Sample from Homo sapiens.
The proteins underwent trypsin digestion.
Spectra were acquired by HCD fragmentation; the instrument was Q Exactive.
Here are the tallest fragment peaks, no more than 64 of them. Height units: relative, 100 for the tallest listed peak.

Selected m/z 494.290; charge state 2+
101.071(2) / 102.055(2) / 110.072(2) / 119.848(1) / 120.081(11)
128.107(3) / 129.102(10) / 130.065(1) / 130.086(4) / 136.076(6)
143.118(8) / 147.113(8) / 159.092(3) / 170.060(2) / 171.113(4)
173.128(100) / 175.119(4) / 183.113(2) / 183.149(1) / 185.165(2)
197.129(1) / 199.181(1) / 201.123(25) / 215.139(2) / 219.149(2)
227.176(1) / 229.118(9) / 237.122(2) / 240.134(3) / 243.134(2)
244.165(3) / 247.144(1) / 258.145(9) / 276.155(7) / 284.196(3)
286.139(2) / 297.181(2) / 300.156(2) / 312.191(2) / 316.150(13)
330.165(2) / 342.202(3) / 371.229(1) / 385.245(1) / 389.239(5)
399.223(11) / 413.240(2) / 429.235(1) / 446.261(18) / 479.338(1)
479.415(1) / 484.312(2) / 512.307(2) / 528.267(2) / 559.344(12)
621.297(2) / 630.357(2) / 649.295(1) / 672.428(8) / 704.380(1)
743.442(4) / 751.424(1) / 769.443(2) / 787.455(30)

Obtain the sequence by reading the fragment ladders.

The neutral mass of the precursor (m/z 494.290, 2+) is 986.565 Da.

y ions: C-terminus first, starting mass water plus a proton (19.018):
y1 147.113: +128.095 = K
y2 276.155: +129.042 = E
y3 389.239: +113.084 = L/I
y4 446.261: +57.022 = G
y5 559.344: +113.083 = L/I
y6 672.428: +113.084 = L/I
y7 787.455: +115.027 = D
Remaining mass between the last y ion and MH+: 200.12 = possibly L/I + S, or T + V (order not shown)

b series from the N-terminal end, starting value H+ (1.007):
b2 201.123: +200.116 = possibly L/I + S, or T + V (order not shown)
b3 316.150: +115.027 = D
b4 429.235: +113.085 = L/I

These steps get as far as [gap 200.116]DLLGLEK, leaving the gaps open. L is written for L/I.

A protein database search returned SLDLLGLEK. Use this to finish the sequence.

200.116: SL, 200.116 by calculation
Whole peptide: calculated 986.565 Da, measured 986.565.

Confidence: almost certain
Assigned peaks: 102.055 [Imm-E], 129.102 [y1-H2O], 130.086 [y1-NH3], 143.118 [LG-CO internal], 147.113 [y1], 171.113 [LG internal], 173.128 [a2], 183.113 [b2-H2O], 199.181 [LL-CO internal], 201.123 [b2], 215.139 [LE-CO internal], 227.176 [LL internal], 229.118 [LD internal], 243.134 [LE internal], 258.145 [y2-H2O], 276.155 [y2], 284.196 [LLG internal], 300.156 [GLE internal], 316.150 [b3], 342.202 [LDL internal], 371.229 [y3-H2O], 389.239 [y3], 399.223 [DLLG internal], 413.240 [LGLE internal], 429.235 [b4], 446.261 [y4], 559.344 [y5], 672.428 [y6], 769.443 [y7-H2O], 787.455 [y7]